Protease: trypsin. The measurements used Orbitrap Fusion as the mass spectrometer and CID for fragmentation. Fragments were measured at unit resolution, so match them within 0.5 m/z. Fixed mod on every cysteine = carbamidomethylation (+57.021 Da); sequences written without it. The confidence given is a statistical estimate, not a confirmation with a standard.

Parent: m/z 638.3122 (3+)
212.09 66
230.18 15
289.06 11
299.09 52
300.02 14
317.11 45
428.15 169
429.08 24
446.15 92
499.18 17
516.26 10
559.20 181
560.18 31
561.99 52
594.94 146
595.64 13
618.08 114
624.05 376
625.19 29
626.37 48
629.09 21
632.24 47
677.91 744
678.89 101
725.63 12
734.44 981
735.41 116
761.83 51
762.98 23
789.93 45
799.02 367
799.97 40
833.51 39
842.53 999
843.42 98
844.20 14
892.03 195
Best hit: [Carbamyl]-SVSELPIM[Oxidation]HQDWLNGK (prob. 0.40)
Annotated peaks: b2-18 (212.09); b2 (230.18); b3-18 (299.09); b3 (317.11); b4-18 (428.15); b4-18 13C (429.08); b4 (446.15); b5 (559.20); b5 13C (560.18); y14^3 (561.99); y15^3 (594.94); y11^2 (677.91); y12^2 (734.44); y13^2 (799.02); y14-18^2 (833.51); y14^2 (842.53); y15^2 (892.03)